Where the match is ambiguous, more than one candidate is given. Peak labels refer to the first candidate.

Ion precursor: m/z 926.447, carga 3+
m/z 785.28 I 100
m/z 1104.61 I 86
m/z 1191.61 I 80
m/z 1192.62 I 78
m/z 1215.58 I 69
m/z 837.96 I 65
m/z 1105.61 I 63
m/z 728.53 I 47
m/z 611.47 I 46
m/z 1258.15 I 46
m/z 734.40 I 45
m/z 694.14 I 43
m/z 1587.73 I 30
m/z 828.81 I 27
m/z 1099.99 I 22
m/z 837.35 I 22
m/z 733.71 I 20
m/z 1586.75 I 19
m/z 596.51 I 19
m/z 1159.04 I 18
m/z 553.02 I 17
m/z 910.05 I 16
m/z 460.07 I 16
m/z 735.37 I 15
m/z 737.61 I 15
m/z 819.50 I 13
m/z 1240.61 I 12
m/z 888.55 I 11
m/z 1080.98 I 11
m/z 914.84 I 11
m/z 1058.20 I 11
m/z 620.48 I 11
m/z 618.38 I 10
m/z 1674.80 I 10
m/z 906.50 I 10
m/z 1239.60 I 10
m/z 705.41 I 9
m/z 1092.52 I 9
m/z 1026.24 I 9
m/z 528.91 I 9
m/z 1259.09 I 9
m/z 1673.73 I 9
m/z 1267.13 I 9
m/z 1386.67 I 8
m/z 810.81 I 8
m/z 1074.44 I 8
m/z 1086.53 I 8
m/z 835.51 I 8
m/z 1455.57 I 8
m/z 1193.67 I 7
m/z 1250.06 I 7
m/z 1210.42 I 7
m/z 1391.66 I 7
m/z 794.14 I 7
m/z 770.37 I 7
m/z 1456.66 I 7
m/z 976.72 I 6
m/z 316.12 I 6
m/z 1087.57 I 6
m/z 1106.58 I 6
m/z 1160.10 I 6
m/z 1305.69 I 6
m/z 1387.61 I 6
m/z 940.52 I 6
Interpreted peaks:
618.38 y_6
705.41 y_7 +S
819.50 y_8 +N
906.50 y_9 +S
1104.61 y_11 +PT
553.02 y_11(2+)
1191.61 y_12 +S
596.51 y_12(2+)
1391.66 y_14 +SI
770.37 y_15(2+) +F
734.40 b_4
1092.52 b_8
1239.60 b_9 +F
620.48 b_9(2+)
1386.67 b_10 +F
1586.75 b_12 +SI
794.14 b_12(2+)
1673.73 b_13 +S
837.35 b_13(2+)
1080.98 b_18(2+)
888.55 y_9-H2O
1074.44 b_8-H2O
1455.57 b_11-H2O
1086.53 y_21(2+) or y_11-H2O
735.37 b_4 iso1
1105.61 y_11 iso1
1387.61 b_10 iso1
1674.80 b_13 iso1
Candidate: [TMT6plex]-DM[Oxidation]NQPSSSFFSISPTSNSSATIAR, probability 99%
Modified residues: a TMT 6/10/11-plex tag on the N-terminus and oxidation on M2 | Calculated mass: 2776.3177 Da | Share of listed intensity explained: 40% | Bond coverage: 10 of 23 | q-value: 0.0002 | Source protein: Double-stranded RNA-binding protein Staufen homolog 2 (STAU2, Q9NUL3) | Species: Homo sapiens | Measured neutral mass: 2776.319 Da | Order taken from the database: D1-Q4, P5-S8, S11-I12, P14-T15, S19-R24

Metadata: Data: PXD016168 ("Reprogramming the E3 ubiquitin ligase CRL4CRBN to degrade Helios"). Origin (species): Homo sapiens. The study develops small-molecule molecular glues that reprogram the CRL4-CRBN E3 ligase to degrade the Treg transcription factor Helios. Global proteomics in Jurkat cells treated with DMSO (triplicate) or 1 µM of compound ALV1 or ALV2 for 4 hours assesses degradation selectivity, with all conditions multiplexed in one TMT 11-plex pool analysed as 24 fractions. Sample details: run type: fraction series; strain: Jurkat; material: cells; health: T-cell acute lymphoblastic leukemia cell line; time: 4 hours; tmt channels: vehicle (DMSO) x3, ALV1 1 µM, ALV2 1 µM; fraction: 9. The sample was digested using trypsin. Acquisition details: instrument Orbitrap Fusion Lumos, fragmentation CID. Low-resolution MS/MS; allow 0.5 m/z on fragment masses.